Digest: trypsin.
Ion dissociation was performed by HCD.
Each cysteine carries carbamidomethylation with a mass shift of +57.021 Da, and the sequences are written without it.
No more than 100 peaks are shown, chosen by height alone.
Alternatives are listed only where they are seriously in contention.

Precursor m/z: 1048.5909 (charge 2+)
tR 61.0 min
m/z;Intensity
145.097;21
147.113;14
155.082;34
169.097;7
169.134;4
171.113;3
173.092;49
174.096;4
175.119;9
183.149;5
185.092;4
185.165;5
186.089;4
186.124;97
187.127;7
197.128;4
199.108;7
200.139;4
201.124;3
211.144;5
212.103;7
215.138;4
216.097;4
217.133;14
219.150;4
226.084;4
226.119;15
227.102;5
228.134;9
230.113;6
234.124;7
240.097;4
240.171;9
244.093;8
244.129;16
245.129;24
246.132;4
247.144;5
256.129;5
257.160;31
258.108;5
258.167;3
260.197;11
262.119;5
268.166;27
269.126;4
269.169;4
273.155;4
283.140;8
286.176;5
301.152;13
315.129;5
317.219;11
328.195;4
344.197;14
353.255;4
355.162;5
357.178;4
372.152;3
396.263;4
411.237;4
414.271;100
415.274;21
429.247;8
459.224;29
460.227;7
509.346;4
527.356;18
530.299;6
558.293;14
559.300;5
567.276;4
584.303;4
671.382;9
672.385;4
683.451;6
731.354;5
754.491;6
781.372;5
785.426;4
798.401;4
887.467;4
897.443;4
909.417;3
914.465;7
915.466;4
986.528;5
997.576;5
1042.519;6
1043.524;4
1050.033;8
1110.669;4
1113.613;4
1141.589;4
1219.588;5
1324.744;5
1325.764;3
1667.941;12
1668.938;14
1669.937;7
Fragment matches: 147.113 -> y(1) +K | 260.197 -> y(2) +I | 317.219 -> y(3) +G | 414.271 -> y(4) +P | 527.356 -> y(5) +L | 683.451 -> y(7) +GV | 754.491 -> y(8) +A | 997.576 -> y(10) +NE | 1110.669 -> y(11) +L | 1324.744 -> y(13) +DV | 1667.941 -> y(16) +PFV | 173.092 -> b(2) +TA | 244.129 -> b(3) +A | 301.152 -> b(4) +G | 429.247 -> b(5) +K | 887.467 -> b(9) | 986.528 -> b(10) +V | 785.426 -> b(16) 2+ | 396.263 -> y(4)-H2O | 155.082 -> b(2)-H2O | 226.119 -> b(3)-H2O | 283.140 -> b(4)-H2O | 411.237 -> b(5)-H2O | 145.097 -> a(2) | 273.155 -> a(4) | 228.134 -> internal AGV | 240.097 -> internal EAG-H2O | 257.160 -> internal AGK | 258.108 -> internal EAG | 268.166 -> internal LPG | 315.129 -> internal NEA | 344.197 -> internal PFV | 357.178 -> internal LNE | 372.152 -> internal NEAG | 459.224 -> internal PFVD | 558.293 -> internal PFVDV | 671.382 -> internal PFVDVL | 174.096 -> b(2) isotope | 269.169 -> internal LPG isotope | 415.274 -> y(4) isotope | 460.227 -> internal PFVD isotope | 559.300 -> internal PFVDV isotope | 672.385 -> internal PFVDVL isotope | 1668.938 -> y(16) isotope | 1669.937 -> y(16) 2nd isotope
Top candidate: TAAGKPFVDVLNEAGVLPGIK
Probability: 99%
Alternative assignments: none
Monoisotopic mass: 2095.1677 Da
Backbone bonds with an ion: 15 of 20
Neutral mass: 2095.167 Da
Residues the ladder does not order: T1-A2, P6-V8, N12-E13, G15-V16